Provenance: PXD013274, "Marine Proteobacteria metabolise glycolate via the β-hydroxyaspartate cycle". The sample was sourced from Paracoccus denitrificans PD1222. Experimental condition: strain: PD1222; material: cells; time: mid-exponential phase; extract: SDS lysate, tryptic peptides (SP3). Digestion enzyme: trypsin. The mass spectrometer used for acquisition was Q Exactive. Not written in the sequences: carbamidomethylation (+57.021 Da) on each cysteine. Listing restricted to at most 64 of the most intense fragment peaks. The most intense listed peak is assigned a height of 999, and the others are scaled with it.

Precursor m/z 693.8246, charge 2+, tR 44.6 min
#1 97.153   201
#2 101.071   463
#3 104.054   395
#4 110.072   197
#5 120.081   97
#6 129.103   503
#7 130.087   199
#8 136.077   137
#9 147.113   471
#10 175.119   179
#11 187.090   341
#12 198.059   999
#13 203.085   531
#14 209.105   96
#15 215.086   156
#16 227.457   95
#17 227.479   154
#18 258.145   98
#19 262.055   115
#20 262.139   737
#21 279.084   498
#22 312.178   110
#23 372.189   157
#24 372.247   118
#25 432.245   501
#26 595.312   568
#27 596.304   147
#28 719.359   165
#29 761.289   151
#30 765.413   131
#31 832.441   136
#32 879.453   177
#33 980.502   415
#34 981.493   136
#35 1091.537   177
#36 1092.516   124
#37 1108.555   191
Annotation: 147.113 = y1 +K | 262.139 = y2 +D | 432.245 = y4 +GI | 595.312 = y5 +Y | 765.413 = y7 +AV | 879.453 = y8 +N | 980.502 = y9 +T | 1108.555 = y10 +Q | 279.084 = b2 +MM[+15.9949] | 129.103 = y1-H2O | 130.087 = y1-NH3 | 1091.537 = y10-NH3 | 215.086 = b2-CH4SO | 101.071 = immonium Q | 104.054 = immonium M | 136.077 = immonium Y
Suggested sequence: MM[+15.9949]QTNAVYGIDK (moderate) or M[+15.9949]MQTNAVYGIDK (very weak)
The doubt is over which residue is modified.
Protein match: Elongation factor 4 (lepA, A1BAD7)
Protein positions: 243-254